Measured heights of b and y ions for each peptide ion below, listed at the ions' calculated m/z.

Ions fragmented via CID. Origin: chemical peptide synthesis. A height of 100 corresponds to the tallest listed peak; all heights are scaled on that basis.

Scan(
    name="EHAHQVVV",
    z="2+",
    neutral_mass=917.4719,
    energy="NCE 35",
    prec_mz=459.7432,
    data=[(801.400,4,"b7"),(702.332,17,"b6"),(652.378,2,"y6"),(603.263,2,"b5"),(475.205,1,"b4"),(444.282,1,"y4"),(401.204,100,"b7++"),(351.670,19,"b6++"),(338.146,4,"b3"),(302.135,1,"b5++"),(267.109,1,"b2"),(217.155,11,"y2")]
)

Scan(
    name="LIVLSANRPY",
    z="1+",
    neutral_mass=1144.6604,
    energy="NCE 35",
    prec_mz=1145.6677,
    data=[(1032.584,2,"y9"),(964.594,18,"b9"),(919.500,4,"y8"),(867.541,100,"b8"),(820.431,5,"y7"),(711.440,3,"b7"),(707.347,7,"y6"),(620.315,5,"y5"),(597.397,4,"b6"),(549.278,3,"y4"),(526.360,3,"b5"),(439.328,2,"b4"),(435.235,2,"y3"),(326.244,1,"b3")]
)

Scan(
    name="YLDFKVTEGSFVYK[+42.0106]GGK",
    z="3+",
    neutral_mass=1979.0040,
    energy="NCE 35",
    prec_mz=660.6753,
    data=[(1386.694,2,"b12"),(1287.626,6,"b11"),(1140.557,8,"b10"),(1053.525,3,"b9"),(996.504,5,"b8"),(984.515,4,"y9"),(927.493,3,"y8"),(917.457,11,"b16++"),(908.978,7,"y16++"),(888.946,3,"b15++"),(867.461,5,"b7"),(860.435,9,"b14++"),(852.436,100,"y15++"),(840.461,11,"y7"),(794.922,8,"y14++"),(775.382,5,"b13++"),(766.413,6,"b6"),(721.388,4,"y13++"),(693.851,14,"b12++"),(693.393,51,"y6"),(667.345,3,"b5"),(644.316,11,"b11++"),(607.806,3,"y11++"),(594.325,59,"y5"),(570.782,4,"b10++"),(557.282,3,"y10++"),(539.250,3,"b4"),(527.266,2,"b9++"),(498.755,2,"b8++"),(492.761,4,"y9++"),(464.250,3,"y8++"),(434.234,1,"b7++"),(431.261,11,"y4"),(420.734,7,"y7++"),(392.182,4,"b3"),(347.200,5,"y6++"),(297.666,1,"y5++"),(277.155,9,"b2"),(261.156,7,"y3")]
)

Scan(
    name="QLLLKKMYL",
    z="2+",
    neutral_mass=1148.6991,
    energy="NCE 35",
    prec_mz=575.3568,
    data=[(908.564,100,"y7"),(795.480,75,"y6"),(682.396,75,"y5"),(554.301,50,"y4"),(509.810,50,"b8++"),(454.786,25,"y7++"),(355.234,50,"b3"),(295.165,50,"y2"),(242.150,25,"b2")]
)